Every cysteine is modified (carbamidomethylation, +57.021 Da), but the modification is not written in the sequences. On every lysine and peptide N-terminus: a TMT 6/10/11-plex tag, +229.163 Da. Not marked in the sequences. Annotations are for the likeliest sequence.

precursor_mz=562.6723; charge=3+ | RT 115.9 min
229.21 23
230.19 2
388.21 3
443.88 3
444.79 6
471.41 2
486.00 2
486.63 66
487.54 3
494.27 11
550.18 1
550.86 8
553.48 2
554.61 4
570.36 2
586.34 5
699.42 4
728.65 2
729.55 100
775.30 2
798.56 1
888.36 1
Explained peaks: y(2) (229.21); b(7)++ (444.79); b(8)++ (494.27); b(9)++ (550.86); y(3) (586.34); y(4) (699.42); b(10)++ (729.55); b(6) (775.30); y(5) (798.56); b(7) (888.36)
Possible sequences:
- GEGCAALVLKPL | fairly high
Mass error: -0.1 ppm; Intensity explained: 64%; Bonds covered: 5 of 11; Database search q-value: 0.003; Species: Paratrimastix pyriformis; Neutral mass: 1684.995 Da; Cleavage: one end was not made by the enzyme; Order taken from the database: G1-A6, P11-L12

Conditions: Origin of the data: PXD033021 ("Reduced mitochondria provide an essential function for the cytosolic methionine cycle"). This sample is of Paratrimastix pyriformis origin. Differential centrifugation fractions (9 pellets plus cytosol); SP3 trypsin digestion; TMT10plex labelling; pooled and high-pH reversed-phase fractionated into 8 fractions; nanoLC on 50 cm EASY-Spray column, Orbitrap Fusion SPS-MS3. The sample: material: cells; tmt channels: differential centrifugation subcellular fractions (LOPIT). The sample was digested using trypsin. MS instrument: Orbitrap Fusion | fragmentation: CID. MS2 resolution: low (0.5 m/z tolerance).